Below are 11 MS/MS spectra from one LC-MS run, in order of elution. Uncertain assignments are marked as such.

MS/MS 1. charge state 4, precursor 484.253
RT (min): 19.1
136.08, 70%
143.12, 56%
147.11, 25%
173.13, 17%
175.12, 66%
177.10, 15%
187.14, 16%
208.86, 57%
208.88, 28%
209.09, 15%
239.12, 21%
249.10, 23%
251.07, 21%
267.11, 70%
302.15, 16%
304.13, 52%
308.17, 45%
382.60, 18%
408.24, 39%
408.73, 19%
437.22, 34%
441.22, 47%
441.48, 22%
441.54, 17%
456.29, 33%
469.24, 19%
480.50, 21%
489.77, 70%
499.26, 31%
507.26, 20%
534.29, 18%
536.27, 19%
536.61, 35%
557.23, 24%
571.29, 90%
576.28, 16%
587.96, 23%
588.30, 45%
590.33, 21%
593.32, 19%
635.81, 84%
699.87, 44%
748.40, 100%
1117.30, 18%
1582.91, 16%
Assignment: GLHEPKEYYHAYIRR as its M+2 isotope [near certain]
Assignments:
136.08, 70% immonium Y
143.12, 56% a2
147.11, 25% n/a
173.13, 17% n/a
175.12, 66% y1
177.10, 15% n/a
187.14, 16% n/a
208.86, 57% n/a
208.88, 28% n/a
209.09, 15% n/a
239.12, 21% int(HE-CO)
249.10, 23% int(HE-H2O)
251.07, 21% n/a
267.11, 70% int(HE)
302.15, 16% n/a
304.13, 52% n/a
308.17, 45% b3
382.60, 18% n/a
408.24, 39% y6²⁺
408.73, 19% n/a
437.22, 34% b4
441.22, 47% y13⁴⁺
441.48, 22% y13⁴⁺+i
441.54, 17% n/a
456.29, 33% n/a
469.24, 19% n/a
480.50, 21% n/a
489.77, 70% y7²⁺
499.26, 31% y11³⁺
507.26, 20% n/a
534.29, 18% n/a
536.27, 19% n/a
536.61, 35% n/a
557.23, 24% n/a
571.29, 90% y8²⁺
576.28, 16% n/a
587.96, 23% y13³⁺
588.30, 45% y13³⁺+i
590.33, 21% y4-NH3
593.32, 19% n/a
635.81, 84% y9²⁺
699.87, 44% y10²⁺
748.40, 100% y11²⁺
1117.30, 18% n/a
1582.91, 16% n/a

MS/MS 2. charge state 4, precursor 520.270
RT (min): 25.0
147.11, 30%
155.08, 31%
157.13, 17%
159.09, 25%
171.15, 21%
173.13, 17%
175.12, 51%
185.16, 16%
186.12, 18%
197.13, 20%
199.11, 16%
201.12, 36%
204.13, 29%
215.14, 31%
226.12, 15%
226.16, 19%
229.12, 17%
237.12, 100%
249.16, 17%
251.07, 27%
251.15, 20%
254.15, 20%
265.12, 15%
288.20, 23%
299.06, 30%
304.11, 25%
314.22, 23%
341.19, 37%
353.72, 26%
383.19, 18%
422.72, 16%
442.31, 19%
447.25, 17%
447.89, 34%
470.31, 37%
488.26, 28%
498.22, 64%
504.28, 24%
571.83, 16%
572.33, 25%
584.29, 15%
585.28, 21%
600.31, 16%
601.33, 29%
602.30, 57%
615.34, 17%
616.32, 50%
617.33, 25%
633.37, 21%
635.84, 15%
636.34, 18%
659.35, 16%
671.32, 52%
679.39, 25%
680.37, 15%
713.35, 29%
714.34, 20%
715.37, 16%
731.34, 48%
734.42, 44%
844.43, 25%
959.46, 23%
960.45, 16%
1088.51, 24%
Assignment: TYKGKGVPGVEDLENFHGK as its M+3 isotope [near certain]
Assignments:
147.11, 30% y1
155.08, 31% n/a
157.13, 17% n/a
159.09, 25% n/a
171.15, 21% n/a
173.13, 17% n/a
175.12, 51% n/a
185.16, 16% n/a
186.12, 18% y2-H2O
197.13, 20% n/a
199.11, 16% n/a
201.12, 36% n/a
204.13, 29% y2
215.14, 31% n/a
226.12, 15% n/a
226.16, 19% n/a
229.12, 17% n/a
237.12, 100% a2
249.16, 17% n/a
251.07, 27% n/a
251.15, 20% n/a
254.15, 20% int(GVP)
265.12, 15% b2
288.20, 23% n/a
299.06, 30% n/a
304.11, 25% n/a
314.22, 23% int(KGK)
341.19, 37% y3
353.72, 26% n/a
383.19, 18% int(PGVE)
422.72, 16% y7²⁺
442.31, 19% n/a
447.25, 17% n/a
447.89, 34% y12³⁺
470.31, 37% n/a
488.26, 28% y4
498.22, 64% int(PGVED)
504.28, 24% n/a
571.83, 16% n/a
572.33, 25% n/a
584.29, 15% n/a
585.28, 21% y5-NH3
600.31, 16% n/a
601.33, 29% n/a
602.30, 57% y5
615.34, 17% n/a
616.32, 50% b12²⁺
617.33, 25% b6-H2O
633.37, 21% n/a
635.84, 15% n/a
636.34, 18% n/a
659.35, 16% n/a
671.32, 52% y12²⁺
679.39, 25% n/a
680.37, 15% n/a
713.35, 29% n/a
714.34, 20% n/a
715.37, 16% n/a
731.34, 48% y6
734.42, 44% b7
844.43, 25% y7
959.46, 23% y8
960.45, 16% n/a
1088.51, 24% y9

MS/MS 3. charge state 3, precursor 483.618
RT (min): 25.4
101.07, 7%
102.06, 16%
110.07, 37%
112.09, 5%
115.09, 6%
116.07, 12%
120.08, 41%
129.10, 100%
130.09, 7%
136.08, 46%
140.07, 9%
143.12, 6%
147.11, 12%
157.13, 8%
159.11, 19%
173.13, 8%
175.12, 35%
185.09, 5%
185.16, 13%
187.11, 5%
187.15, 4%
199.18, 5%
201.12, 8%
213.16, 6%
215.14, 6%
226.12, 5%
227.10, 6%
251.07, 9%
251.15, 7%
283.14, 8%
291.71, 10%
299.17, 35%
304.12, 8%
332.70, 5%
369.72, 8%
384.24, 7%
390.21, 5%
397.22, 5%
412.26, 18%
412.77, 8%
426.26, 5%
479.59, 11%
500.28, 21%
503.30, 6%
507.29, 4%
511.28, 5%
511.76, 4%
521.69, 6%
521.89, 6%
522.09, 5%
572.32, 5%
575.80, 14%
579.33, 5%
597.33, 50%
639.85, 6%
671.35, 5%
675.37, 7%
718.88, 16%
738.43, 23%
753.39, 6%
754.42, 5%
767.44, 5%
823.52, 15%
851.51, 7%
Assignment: RKGLPEGIPPLDR as its M+1 isotope [very likely]
Assignments:
101.07, 7% n/a
102.06, 16% immonium E
110.07, 37% n/a
112.09, 5% immonium R-NH3
115.09, 6% n/a
116.07, 12% n/a
120.08, 41% n/a
129.10, 100% n/a
130.09, 7% n/a
136.08, 46% n/a
140.07, 9% n/a
143.12, 6% n/a
147.11, 12% n/a
157.13, 8% n/a
159.11, 19% n/a
173.13, 8% n/a
175.12, 35% y1
185.09, 5% n/a
185.16, 13% n/a
187.11, 5% n/a
187.15, 4% n/a
199.18, 5% n/a
201.12, 8% n/a
213.16, 6% n/a
215.14, 6% n/a
226.12, 5% n/a
227.10, 6% n/a
251.07, 9% n/a
251.15, 7% n/a
283.14, 8% n/a
291.71, 10% n/a
299.17, 35% y5²⁺
304.12, 8% n/a
332.70, 5% n/a
369.72, 8% b7²⁺
384.24, 7% n/a
390.21, 5% n/a
397.22, 5% n/a
412.26, 18% n/a
412.77, 8% n/a
426.26, 5% b8²⁺
479.59, 11% n/a
500.28, 21% y4
503.30, 6% n/a
507.29, 4% n/a
511.28, 5% n/a
511.76, 4% n/a
521.69, 6% n/a
521.89, 6% n/a
522.09, 5% n/a
572.32, 5% n/a
575.80, 14% n/a
579.33, 5% y5-H2O
597.33, 50% y5
639.85, 6% n/a
671.35, 5% n/a
675.37, 7% n/a
718.88, 16% n/a
738.43, 23% b7
753.39, 6% n/a
754.42, 5% n/a
767.44, 5% y7
823.52, 15% a8
851.51, 7% b8

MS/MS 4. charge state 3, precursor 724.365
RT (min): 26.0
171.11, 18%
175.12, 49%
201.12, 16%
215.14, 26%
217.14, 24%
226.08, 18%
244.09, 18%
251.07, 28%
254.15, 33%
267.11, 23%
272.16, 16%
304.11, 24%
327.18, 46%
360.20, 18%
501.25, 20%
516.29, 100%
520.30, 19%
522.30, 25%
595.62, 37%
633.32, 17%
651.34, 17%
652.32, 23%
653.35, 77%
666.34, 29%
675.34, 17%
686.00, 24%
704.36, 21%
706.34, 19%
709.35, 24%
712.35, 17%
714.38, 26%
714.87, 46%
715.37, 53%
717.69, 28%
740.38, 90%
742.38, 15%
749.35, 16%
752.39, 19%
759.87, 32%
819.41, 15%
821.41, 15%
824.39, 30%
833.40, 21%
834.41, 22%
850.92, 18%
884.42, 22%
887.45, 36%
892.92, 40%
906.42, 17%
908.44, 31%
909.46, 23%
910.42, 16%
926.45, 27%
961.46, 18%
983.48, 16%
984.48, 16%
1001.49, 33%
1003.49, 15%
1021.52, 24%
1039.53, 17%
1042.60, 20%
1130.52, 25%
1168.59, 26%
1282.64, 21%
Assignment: LTGLHETSSIENFSHGVANR as its M+2 isotope [near certain]
Assignments:
171.11, 18% int(GL)
175.12, 49% y1
201.12, 16% int(SI)
215.14, 26% b2
217.14, 24% n/a
226.08, 18% int(EN-H2O)
244.09, 18% int(EN)
251.07, 28% n/a
254.15, 33% b3-H2O
267.11, 23% int(HE)
272.16, 16% b3
304.11, 24% n/a
327.18, 46% y6²⁺
360.20, 18% y3
501.25, 20% y9²⁺
516.29, 100% y5
520.30, 19% n/a
522.30, 25% b5
595.62, 37% n/a
633.32, 17% n/a
651.34, 17% b6
652.32, 23% y18³⁺
653.35, 77% y6
666.34, 29% n/a
675.34, 17% n/a
686.00, 24% y19³⁺
704.36, 21% n/a
706.34, 19% b13-H2O²⁺
709.35, 24% y13²⁺
712.35, 17% n/a
714.38, 26% n/a
714.87, 46% n/a
715.37, 53% n/a
717.69, 28% p-H2O³⁺
740.38, 90% y7
742.38, 15% n/a
749.35, 16% n/a
752.39, 19% b7
759.87, 32% y14²⁺
819.41, 15% n/a
821.41, 15% b8-H2O
824.39, 30% y15²⁺
833.40, 21% n/a
834.41, 22% n/a
850.92, 18% n/a
884.42, 22% n/a
887.45, 36% y8
892.92, 40% y16²⁺
906.42, 17% n/a
908.44, 31% b9-H2O
909.46, 23% n/a
910.42, 16% n/a
926.45, 27% b9
961.46, 18% n/a
983.48, 16% y9-H2O
984.48, 16% y9-H2O+i
1001.49, 33% y9
1003.49, 15% n/a
1021.52, 24% b10-H2O
1039.53, 17% n/a
1042.60, 20% n/a
1130.52, 25% y10
1168.59, 26% b11
1282.64, 21% b12

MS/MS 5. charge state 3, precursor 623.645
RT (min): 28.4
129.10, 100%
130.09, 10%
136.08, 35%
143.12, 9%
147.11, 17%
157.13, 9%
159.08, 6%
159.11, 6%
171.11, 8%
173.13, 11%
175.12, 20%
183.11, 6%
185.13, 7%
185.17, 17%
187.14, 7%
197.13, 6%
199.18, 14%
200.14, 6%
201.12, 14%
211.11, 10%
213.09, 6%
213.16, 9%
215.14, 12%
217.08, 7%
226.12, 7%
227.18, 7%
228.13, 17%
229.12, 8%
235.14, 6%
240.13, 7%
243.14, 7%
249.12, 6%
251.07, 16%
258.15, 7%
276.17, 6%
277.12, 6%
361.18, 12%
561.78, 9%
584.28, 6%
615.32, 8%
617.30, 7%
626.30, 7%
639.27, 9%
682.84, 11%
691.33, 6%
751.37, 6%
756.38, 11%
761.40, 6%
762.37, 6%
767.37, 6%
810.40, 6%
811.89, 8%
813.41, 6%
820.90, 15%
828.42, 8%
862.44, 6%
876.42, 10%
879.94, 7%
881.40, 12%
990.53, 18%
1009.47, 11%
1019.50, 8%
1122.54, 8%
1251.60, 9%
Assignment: VQEFIELQNKYDGER as its M+1 isotope [near certain]
Assignments:
129.10, 100% n/a
130.09, 10% n/a
136.08, 35% immonium Y
143.12, 9% n/a
147.11, 17% n/a
157.13, 9% n/a
159.08, 6% n/a
159.11, 6% n/a
171.11, 8% n/a
173.13, 11% n/a
175.12, 20% y1
183.11, 6% n/a
185.13, 7% n/a
185.17, 17% n/a
187.14, 7% n/a
197.13, 6% n/a
199.18, 14% n/a
200.14, 6% a2
201.12, 14% n/a
211.11, 10% b2-NH3
213.09, 6% n/a
213.16, 9% n/a
215.14, 12% n/a
217.08, 7% n/a
226.12, 7% n/a
227.18, 7% n/a
228.13, 17% b2
229.12, 8% n/a
235.14, 6% n/a
240.13, 7% n/a
243.14, 7% n/a
249.12, 6% n/a
251.07, 16% n/a
258.15, 7% n/a
276.17, 6% n/a
277.12, 6% n/a
361.18, 12% y3
561.78, 9% y9²⁺
584.28, 6% n/a
615.32, 8% n/a
617.30, 7% n/a
626.30, 7% y10²⁺
639.27, 9% y5
682.84, 11% y11²⁺
691.33, 6% n/a
751.37, 6% n/a
756.38, 11% y12²⁺
761.40, 6% n/a
762.37, 6% n/a
767.37, 6% y6
810.40, 6% n/a
811.89, 8% y13-H2O²⁺
813.41, 6% n/a
820.90, 15% y13²⁺
828.42, 8% n/a
862.44, 6% n/a
876.42, 10% y14-NH3²⁺
879.94, 7% n/a
881.40, 12% y7
990.53, 18% n/a
1009.47, 11% y8
1019.50, 8% n/a
1122.54, 8% y9
1251.60, 9% y10

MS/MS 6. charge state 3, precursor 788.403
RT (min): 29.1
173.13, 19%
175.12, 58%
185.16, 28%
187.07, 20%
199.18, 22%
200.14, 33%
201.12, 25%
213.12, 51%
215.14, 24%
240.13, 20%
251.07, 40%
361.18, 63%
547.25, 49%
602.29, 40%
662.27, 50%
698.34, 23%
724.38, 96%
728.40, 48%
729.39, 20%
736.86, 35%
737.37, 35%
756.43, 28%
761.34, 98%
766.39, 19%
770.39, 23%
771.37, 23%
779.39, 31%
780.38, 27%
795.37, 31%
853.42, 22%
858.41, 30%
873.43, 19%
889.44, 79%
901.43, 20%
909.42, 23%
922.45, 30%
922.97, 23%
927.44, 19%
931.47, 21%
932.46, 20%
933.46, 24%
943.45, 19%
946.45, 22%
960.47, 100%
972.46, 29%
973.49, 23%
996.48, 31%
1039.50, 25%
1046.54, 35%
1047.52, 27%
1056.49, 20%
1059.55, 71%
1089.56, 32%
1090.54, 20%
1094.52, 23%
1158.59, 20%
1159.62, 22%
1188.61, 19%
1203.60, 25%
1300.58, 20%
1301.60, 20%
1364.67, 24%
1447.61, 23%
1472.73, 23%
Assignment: VGLTFKNEPNCVVAKVDADGER as its M+2 isotope [very likely]
Assignments:
173.13, 19% n/a
175.12, 58% y1
185.16, 28% n/a
187.07, 20% n/a
199.18, 22% n/a
200.14, 33% n/a
201.12, 25% n/a
213.12, 51% n/a
215.14, 24% n/a
240.13, 20% n/a
251.07, 40% n/a
361.18, 63% y3
547.25, 49% y5
602.29, 40% b11²⁺
662.27, 50% y6
698.34, 23% n/a
724.38, 96% n/a
728.40, 48% n/a
729.39, 20% n/a
736.86, 35% y14²⁺
737.37, 35% y14²⁺+i
756.43, 28% n/a
761.34, 98% y7
766.39, 19% n/a
770.39, 23% n/a
771.37, 23% n/a
779.39, 31% n/a
780.38, 27% n/a
795.37, 31% n/a
853.42, 22% n/a
858.41, 30% y16²⁺
873.43, 19% n/a
889.44, 79% y8
901.43, 20% n/a
909.42, 23% n/a
922.45, 30% y17²⁺
922.97, 23% n/a
927.44, 19% n/a
931.47, 21% n/a
932.46, 20% n/a
933.46, 24% n/a
943.45, 19% y9-NH3
946.45, 22% n/a
960.47, 100% y9
972.46, 29% n/a
973.49, 23% n/a
996.48, 31% n/a
1039.50, 25% n/a
1046.54, 35% n/a
1047.52, 27% n/a
1056.49, 20% n/a
1059.55, 71% y10
1089.56, 32% n/a
1090.54, 20% n/a
1094.52, 23% y20-NH3²⁺
1158.59, 20% y11
1159.62, 22% n/a
1188.61, 19% n/a
1203.60, 25% b11
1300.58, 20% n/a
1301.60, 20% n/a
1364.67, 24% n/a
1447.61, 23% n/a
1472.73, 23% n/a

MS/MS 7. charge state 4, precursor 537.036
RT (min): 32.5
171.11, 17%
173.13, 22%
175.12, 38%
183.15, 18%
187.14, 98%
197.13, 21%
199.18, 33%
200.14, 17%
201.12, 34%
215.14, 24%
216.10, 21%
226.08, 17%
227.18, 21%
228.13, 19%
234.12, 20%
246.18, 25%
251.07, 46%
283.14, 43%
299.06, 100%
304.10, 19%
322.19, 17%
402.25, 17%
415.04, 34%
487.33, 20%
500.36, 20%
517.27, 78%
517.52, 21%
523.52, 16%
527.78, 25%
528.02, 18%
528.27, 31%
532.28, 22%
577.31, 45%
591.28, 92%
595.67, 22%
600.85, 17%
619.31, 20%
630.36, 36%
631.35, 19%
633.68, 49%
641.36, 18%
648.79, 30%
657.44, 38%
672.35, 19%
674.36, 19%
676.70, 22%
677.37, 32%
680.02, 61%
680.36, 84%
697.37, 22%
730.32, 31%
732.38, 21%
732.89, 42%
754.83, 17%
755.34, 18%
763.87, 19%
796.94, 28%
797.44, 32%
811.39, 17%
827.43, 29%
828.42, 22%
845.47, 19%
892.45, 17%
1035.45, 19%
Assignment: AGIGDHKAGRPLSGFIDEFR as its M+2 isotope [likely]
Assignments:
171.11, 17% n/a
173.13, 22% n/a
175.12, 38% y1
183.15, 18% n/a
187.14, 98% n/a
197.13, 21% n/a
199.18, 33% n/a
200.14, 17% n/a
201.12, 34% n/a
215.14, 24% n/a
216.10, 21% n/a
226.08, 17% n/a
227.18, 21% n/a
228.13, 19% n/a
234.12, 20% n/a
246.18, 25% n/a
251.07, 46% n/a
283.14, 43% n/a
299.06, 100% n/a
304.10, 19% n/a
322.19, 17% y2
402.25, 17% n/a
415.04, 34% n/a
487.33, 20% n/a
500.36, 20% n/a
517.27, 78% n/a
517.52, 21% n/a
523.52, 16% n/a
527.78, 25% n/a
528.02, 18% n/a
528.27, 31% n/a
532.28, 22% p-NH3⁴⁺
577.31, 45% y15³⁺
591.28, 92% n/a
595.67, 22% n/a
600.85, 17% n/a
619.31, 20% n/a
630.36, 36% n/a
631.35, 19% n/a
633.68, 49% n/a
641.36, 18% n/a
648.79, 30% n/a
657.44, 38% n/a
672.35, 19% y18³⁺
674.36, 19% n/a
676.70, 22% n/a
677.37, 32% n/a
680.02, 61% n/a
680.36, 84% n/a
697.37, 22% y12²⁺
730.32, 31% n/a
732.38, 21% b8-H2O
732.89, 42% b15²⁺
754.83, 17% n/a
755.34, 18% n/a
763.87, 19% n/a
796.94, 28% y14²⁺
797.44, 32% y14²⁺+i
811.39, 17% n/a
827.43, 29% n/a
828.42, 22% n/a
845.47, 19% n/a
892.45, 17% n/a
1035.45, 19% n/a

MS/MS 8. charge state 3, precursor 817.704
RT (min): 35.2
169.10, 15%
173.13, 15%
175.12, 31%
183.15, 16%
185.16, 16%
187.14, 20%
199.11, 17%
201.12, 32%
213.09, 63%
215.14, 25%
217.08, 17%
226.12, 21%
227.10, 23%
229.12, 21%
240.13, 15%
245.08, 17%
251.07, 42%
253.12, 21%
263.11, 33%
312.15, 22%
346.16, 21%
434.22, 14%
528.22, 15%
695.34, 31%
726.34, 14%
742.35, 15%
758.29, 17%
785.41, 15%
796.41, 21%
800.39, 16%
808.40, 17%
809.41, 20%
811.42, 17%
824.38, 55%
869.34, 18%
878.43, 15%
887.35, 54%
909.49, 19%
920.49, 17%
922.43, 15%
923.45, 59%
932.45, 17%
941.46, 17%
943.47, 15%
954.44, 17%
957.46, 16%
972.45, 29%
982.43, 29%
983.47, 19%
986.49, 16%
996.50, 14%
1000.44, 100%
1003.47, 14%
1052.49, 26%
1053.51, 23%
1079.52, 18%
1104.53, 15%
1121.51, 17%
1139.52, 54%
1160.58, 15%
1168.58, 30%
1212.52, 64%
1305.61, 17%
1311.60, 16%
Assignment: EEMRPDELPDVSEVENFDATK as its M+1 isotope [very likely]
Assignments:
169.10, 15% n/a
173.13, 15% n/a
175.12, 31% n/a
183.15, 16% n/a
185.16, 16% n/a
187.14, 20% n/a
199.11, 17% n/a
201.12, 32% n/a
213.09, 63% n/a
215.14, 25% n/a
217.08, 17% n/a
226.12, 21% n/a
227.10, 23% n/a
229.12, 21% n/a
240.13, 15% n/a
245.08, 17% n/a
251.07, 42% n/a
253.12, 21% n/a
263.11, 33% n/a
312.15, 22% int(PDV)
346.16, 21% n/a
434.22, 14% y4
528.22, 15% b4-H2O
695.34, 31% y6
726.34, 14% n/a
742.35, 15% n/a
758.29, 17% n/a
785.41, 15% n/a
796.41, 21% n/a
800.39, 16% n/a
808.40, 17% n/a
809.41, 20% n/a
811.42, 17% n/a
824.38, 55% y7
869.34, 18% b7-H2O
878.43, 15% n/a
887.35, 54% b7
909.49, 19% n/a
920.49, 17% n/a
922.43, 15% n/a
923.45, 59% y8
932.45, 17% n/a
941.46, 17% n/a
943.47, 15% n/a
954.44, 17% n/a
957.46, 16% n/a
972.45, 29% n/a
982.43, 29% b8-H2O
983.47, 19% n/a
986.49, 16% n/a
996.50, 14% n/a
1000.44, 100% b8
1003.47, 14% n/a
1052.49, 26% y9
1053.51, 23% n/a
1079.52, 18% n/a
1104.53, 15% n/a
1121.51, 17% y10-H2O
1139.52, 54% y10
1160.58, 15% n/a
1168.58, 30% n/a
1212.52, 64% b10
1305.61, 17% n/a
1311.60, 16% b11

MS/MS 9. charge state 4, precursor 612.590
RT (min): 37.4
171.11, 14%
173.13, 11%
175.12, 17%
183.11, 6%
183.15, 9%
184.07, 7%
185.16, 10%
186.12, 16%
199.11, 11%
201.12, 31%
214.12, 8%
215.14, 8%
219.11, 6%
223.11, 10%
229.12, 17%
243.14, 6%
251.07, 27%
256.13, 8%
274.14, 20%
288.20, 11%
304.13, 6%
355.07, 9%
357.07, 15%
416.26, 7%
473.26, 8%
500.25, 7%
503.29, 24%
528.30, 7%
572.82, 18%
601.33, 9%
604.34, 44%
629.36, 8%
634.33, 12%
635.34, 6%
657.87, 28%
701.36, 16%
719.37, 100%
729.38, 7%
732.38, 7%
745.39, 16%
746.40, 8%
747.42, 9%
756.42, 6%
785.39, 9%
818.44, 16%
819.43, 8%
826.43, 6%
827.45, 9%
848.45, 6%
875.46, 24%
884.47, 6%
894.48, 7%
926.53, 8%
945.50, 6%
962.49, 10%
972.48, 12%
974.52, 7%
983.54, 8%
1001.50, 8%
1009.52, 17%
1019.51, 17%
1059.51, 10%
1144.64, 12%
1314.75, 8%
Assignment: GIKDKGVEVFALGIGSGVDTSQLR as its M+1 isotope [near certain]
Assignments:
171.11, 14% b2
173.13, 11% n/a
175.12, 17% y1
183.11, 6% n/a
183.15, 9% n/a
184.07, 7% n/a
185.16, 10% n/a
186.12, 16% int(KG)
199.11, 11% b4-NH3²⁺
201.12, 31% int(VE-CO)
214.12, 8% n/a
215.14, 8% n/a
219.11, 6% int(FA)
223.11, 10% n/a
229.12, 17% int(VE)
243.14, 6% n/a
251.07, 27% n/a
256.13, 8% n/a
274.14, 20% n/a
288.20, 11% y2
304.13, 6% n/a
355.07, 9% n/a
357.07, 15% n/a
416.26, 7% y3
473.26, 8% n/a
500.25, 7% n/a
503.29, 24% y4
528.30, 7% b10-H2O²⁺
572.82, 18% b11²⁺
601.33, 9% n/a
604.34, 44% y5
629.36, 8% b12²⁺
634.33, 12% n/a
635.34, 6% n/a
657.87, 28% b13²⁺
701.36, 16% y6-H2O
719.37, 100% y6
729.38, 7% n/a
732.38, 7% n/a
745.39, 16% n/a
746.40, 8% n/a
747.42, 9% n/a
756.42, 6% n/a
785.39, 9% n/a
818.44, 16% y7
819.43, 8% n/a
826.43, 6% n/a
827.45, 9% n/a
848.45, 6% n/a
875.46, 24% y8
884.47, 6% n/a
894.48, 7% n/a
926.53, 8% b9
945.50, 6% n/a
962.49, 10% y9
972.48, 12% n/a
974.52, 7% n/a
983.54, 8% n/a
1001.50, 8% y10-H2O
1009.52, 17% n/a
1019.51, 17% y10
1059.51, 10% n/a
1144.64, 12% b11
1314.75, 8% b13

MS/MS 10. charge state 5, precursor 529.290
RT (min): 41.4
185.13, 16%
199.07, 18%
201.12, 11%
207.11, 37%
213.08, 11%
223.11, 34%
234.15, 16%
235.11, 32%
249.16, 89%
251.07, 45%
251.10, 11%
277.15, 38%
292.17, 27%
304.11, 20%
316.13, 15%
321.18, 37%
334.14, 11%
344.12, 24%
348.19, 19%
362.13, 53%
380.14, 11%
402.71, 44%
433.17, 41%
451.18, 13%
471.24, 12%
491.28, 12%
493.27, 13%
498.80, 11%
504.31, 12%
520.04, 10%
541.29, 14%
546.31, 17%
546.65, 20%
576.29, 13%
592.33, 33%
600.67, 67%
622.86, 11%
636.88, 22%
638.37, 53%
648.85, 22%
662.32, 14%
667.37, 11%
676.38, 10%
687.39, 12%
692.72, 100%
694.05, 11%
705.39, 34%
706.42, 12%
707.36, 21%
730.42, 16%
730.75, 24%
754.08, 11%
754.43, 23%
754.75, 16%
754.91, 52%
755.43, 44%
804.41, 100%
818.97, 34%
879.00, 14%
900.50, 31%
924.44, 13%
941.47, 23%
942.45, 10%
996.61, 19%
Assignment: ESYAIYIYKVLKQVHPDTGISSK as its M+3 isotope [near certain]
Assignments:
185.13, 16% int(AI)
199.07, 18% b2-H2O
201.12, 11% int(IS)
207.11, 37% int(YA-CO)
213.08, 11% int(PD)
223.11, 34% n/a
234.15, 16% y2
235.11, 32% int(YA)
249.16, 89% int(IY-CO)
251.07, 45% n/a
251.10, 11% n/a
277.15, 38% int(IY)
292.17, 27% int(YK)
304.11, 20% n/a
316.13, 15% n/a
321.18, 37% y3
334.14, 11% n/a
344.12, 24% n/a
348.19, 19% int(YAI)
362.13, 53% b3-H2O
380.14, 11% b3
402.71, 44% y8²⁺
433.17, 41% b4-H2O
451.18, 13% b4
471.24, 12% y9²⁺
491.28, 12% y5
493.27, 13% n/a
498.80, 11% n/a
504.31, 12% n/a
520.04, 10% n/a
541.29, 14% n/a
546.31, 17% n/a
546.65, 20% n/a
576.29, 13% y11-NH3²⁺
592.33, 33% y6
600.67, 67% y16³⁺
622.86, 11% n/a
636.88, 22% n/a
638.37, 53% y17³⁺
648.85, 22% y12²⁺
662.32, 14% n/a
667.37, 11% n/a
676.38, 10% n/a
687.39, 12% n/a
692.72, 100% y18³⁺
694.05, 11% n/a
705.39, 34% y13²⁺
706.42, 12% n/a
707.36, 21% y7
730.42, 16% y19³⁺
730.75, 24% n/a
754.08, 11% n/a
754.43, 23% n/a
754.75, 16% n/a
754.91, 52% n/a
755.43, 44% n/a
804.41, 100% y8
818.97, 34% y15²⁺
879.00, 14% n/a
900.50, 31% y16²⁺
924.44, 13% y9-NH3
941.47, 23% y9
942.45, 10% n/a
996.61, 19% n/a

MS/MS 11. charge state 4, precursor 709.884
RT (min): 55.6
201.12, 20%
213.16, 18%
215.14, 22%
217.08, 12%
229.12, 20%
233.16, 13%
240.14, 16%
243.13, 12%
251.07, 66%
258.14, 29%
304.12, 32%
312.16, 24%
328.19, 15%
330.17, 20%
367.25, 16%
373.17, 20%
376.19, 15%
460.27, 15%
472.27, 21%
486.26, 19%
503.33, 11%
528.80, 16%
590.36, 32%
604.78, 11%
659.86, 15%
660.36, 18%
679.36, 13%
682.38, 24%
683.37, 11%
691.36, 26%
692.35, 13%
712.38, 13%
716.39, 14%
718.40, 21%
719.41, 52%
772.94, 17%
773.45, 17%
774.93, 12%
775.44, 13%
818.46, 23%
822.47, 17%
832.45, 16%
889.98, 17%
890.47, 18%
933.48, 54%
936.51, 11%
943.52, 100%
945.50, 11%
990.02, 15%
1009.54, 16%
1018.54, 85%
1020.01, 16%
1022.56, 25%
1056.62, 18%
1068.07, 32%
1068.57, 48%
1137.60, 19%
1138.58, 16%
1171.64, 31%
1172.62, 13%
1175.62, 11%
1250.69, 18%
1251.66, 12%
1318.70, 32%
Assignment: VGTLDTLVGLSDDLGKLDGFVESVTRK as its M+2 isotope [near certain]
Assignments:
201.12, 20% int(LS)
213.16, 18% int(LV)
215.14, 22% int(TL)
217.08, 12% int(DT)
229.12, 20% int(LD)
233.16, 13% n/a
240.14, 16% b3-H2O
243.13, 12% n/a
251.07, 66% n/a
258.14, 29% b3
304.12, 32% n/a
312.16, 24% int(TLD-H2O)
328.19, 15% n/a
330.17, 20% int(TLD)
367.25, 16% n/a
373.17, 20% int(GLSD)
376.19, 15% int(FVE)
460.27, 15% y12³⁺
472.27, 21% n/a
486.26, 19% b5
503.33, 11% y4
528.80, 16% n/a
590.36, 32% y5
604.78, 11% n/a
659.86, 15% n/a
660.36, 18% y18³⁺
679.36, 13% y19³⁺
682.38, 24% b7-H2O
683.37, 11% n/a
691.36, 26% n/a
692.35, 13% n/a
712.38, 13% y20³⁺
716.39, 14% n/a
718.40, 21% y13²⁺
719.41, 52% y6
772.94, 17% n/a
773.45, 17% n/a
774.93, 12% y14²⁺
775.44, 13% y14²⁺+i
818.46, 23% y7
822.47, 17% n/a
832.45, 16% y15²⁺
889.98, 17% y16²⁺
890.47, 18% n/a
933.48, 54% y17²⁺
936.51, 11% n/a
943.52, 100% n/a
945.50, 11% n/a
990.02, 15% y18²⁺
1009.54, 16% y19-H2O²⁺
1018.54, 85% y19²⁺
1020.01, 16% n/a
1022.56, 25% y9
1056.62, 18% n/a
1068.07, 32% y20²⁺
1068.57, 48% y20²⁺+i
1137.60, 19% y10
1138.58, 16% n/a
1171.64, 31% n/a
1172.62, 13% n/a
1175.62, 11% n/a
1250.69, 18% y11
1251.66, 12% n/a
1318.70, 32% n/a

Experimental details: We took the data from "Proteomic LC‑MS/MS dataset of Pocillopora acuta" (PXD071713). Sample species: Pocillopora acuta. The sample: material: whole larvae (pool of 10); time: planula larva. The protease used was trypsin. Which instrument and fragmentation? Q Exactive HF and HCD.